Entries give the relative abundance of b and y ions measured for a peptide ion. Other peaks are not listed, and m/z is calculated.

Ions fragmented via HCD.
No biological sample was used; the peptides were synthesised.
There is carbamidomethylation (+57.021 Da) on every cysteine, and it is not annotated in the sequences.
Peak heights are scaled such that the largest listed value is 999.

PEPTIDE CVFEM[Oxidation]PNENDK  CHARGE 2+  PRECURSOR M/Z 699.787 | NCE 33
147.113 (int. 333) y1
262.140 (int. 110) y2
376.183 (int. 148) y3
432.182 (int. 67) y7++
505.225 (int. 99) y4
619.268 (int. 97) y5
716.321 (int. 999) y6
863.356 (int. 253) y7
992.399 (int. 210) y8
1139.467 (int. 444) y9

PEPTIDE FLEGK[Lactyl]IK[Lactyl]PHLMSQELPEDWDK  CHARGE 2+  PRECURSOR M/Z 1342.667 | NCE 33
147.113 (int. 137) y1
261.160 (int. 212) b2
262.140 (int. 212) y2
390.202 (int. 107) b3
447.224 (int. 44) b4
448.219 (int. 373) y3
563.246 (int. 256) y4
647.340 (int. 206) b5
692.289 (int. 44) y5
760.424 (int. 76) b6
789.341 (int. 999) y6
814.375 (int. 32) y13++
902.425 (int. 170) y7
960.540 (int. 46) b7
1031.468 (int. 56) y8
1194.652 (int. 73) b9
1246.559 (int. 98) y10
1307.736 (int. 79) b10
1377.599 (int. 65) y11
1438.776 (int. 45) b11
1490.683 (int. 43) y12
1627.742 (int. 24) y13
1724.795 (int. 146) y14
1782.909 (int. 44) b14

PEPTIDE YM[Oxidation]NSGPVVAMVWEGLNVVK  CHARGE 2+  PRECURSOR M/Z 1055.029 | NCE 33
147.113 (int. 154) y1
246.181 (int. 204) y2
311.106 (int. 833) b2
345.250 (int. 120) y3
425.149 (int. 256) b3
459.293 (int. 393) y4
512.181 (int. 185) b4
569.202 (int. 92) b5
572.377 (int. 147) y5
629.398 (int. 702) y6
758.441 (int. 378) y7
765.324 (int. 71) b7
864.392 (int. 31) b8
935.429 (int. 39) b9
944.520 (int. 832) y8
973.497 (int. 33) y18++
1043.588 (int. 393) y9
1165.538 (int. 62) b11
1174.629 (int. 466) y10
1245.666 (int. 999) y11
1344.734 (int. 481) y12
1443.803 (int. 103) y13
1540.856 (int. 411) y14
1597.877 (int. 274) y15
1684.909 (int. 82) y16
1798.952 (int. 96) y17

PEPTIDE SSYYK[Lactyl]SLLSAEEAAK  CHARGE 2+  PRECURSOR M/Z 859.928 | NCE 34
147.113 (int. 90) y1
218.150 (int. 115) y2
289.187 (int. 167) y3
338.135 (int. 255) b3
418.230 (int. 209) y4
451.219 (int. 126) b7++
501.198 (int. 64) b4
547.272 (int. 124) y5
618.309 (int. 172) y6
701.314 (int. 53) b5
705.341 (int. 539) y7
818.425 (int. 479) y8
931.509 (int. 320) y9
1018.542 (int. 999) y10
1218.658 (int. 480) y11
1381.721 (int. 158) y12
1544.784 (int. 47) y13

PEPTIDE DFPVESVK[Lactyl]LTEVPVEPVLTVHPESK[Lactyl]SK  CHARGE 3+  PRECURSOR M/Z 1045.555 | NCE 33
147.113 (int. 362) y1
234.145 (int. 103) y2
263.103 (int. 205) b2
360.155 (int. 192) b3
459.224 (int. 96) b4
588.266 (int. 169) b5
697.388 (int. 367) y12++
747.388 (int. 999) y6
859.970 (int. 417) y15++
884.447 (int. 472) y7
909.504 (int. 145) y16++
1084.563 (int. 375) y9
1197.647 (int. 127) y10
1393.769 (int. 814) y12
1522.811 (int. 144) y13
1718.932 (int. 867) y15